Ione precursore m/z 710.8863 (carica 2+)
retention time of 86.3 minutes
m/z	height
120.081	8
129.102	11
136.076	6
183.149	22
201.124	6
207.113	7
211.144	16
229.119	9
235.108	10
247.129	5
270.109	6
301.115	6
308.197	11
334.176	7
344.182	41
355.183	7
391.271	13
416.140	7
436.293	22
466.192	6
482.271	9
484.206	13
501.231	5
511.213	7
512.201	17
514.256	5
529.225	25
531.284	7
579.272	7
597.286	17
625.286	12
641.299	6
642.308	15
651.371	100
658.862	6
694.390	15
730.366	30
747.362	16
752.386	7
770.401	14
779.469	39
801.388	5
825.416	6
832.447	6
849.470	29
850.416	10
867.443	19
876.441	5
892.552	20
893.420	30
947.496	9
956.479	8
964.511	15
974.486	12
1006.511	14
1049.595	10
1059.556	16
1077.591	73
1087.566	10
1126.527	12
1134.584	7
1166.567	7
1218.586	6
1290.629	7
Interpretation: LDGNEIKPPIPID [very high]
Monoisotopic mass: 1419.7609 Da; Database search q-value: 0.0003; From protein: Keratocan (Kera, O35367); Protein positions: 326-338; Organism: Mus musculus; Residues whose order the peaks leave open: L1-D2, G3-E5, I12-D13
Annotation:
internal PI-28	183.149
a2	201.124
internal PI	211.144
b2	229.119
y2	247.129
internal GNE	301.115
internal PPI	308.197
y3	344.182
internal DGNE	416.140
internal IKPP	436.293
a5	501.231
b5-18	511.213
b5-17	512.201
b5	529.225
b6-17	625.286
b6	642.308
y6	651.371
b7	770.401
y7	779.469
y8	892.552
b9	964.511
a10	1049.595
b10	1077.591

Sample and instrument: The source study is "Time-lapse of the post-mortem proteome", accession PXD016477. Sample from Mus musculus. Enzymatic digestion was performed using trypsin. These spectra were measured on Q Exactive.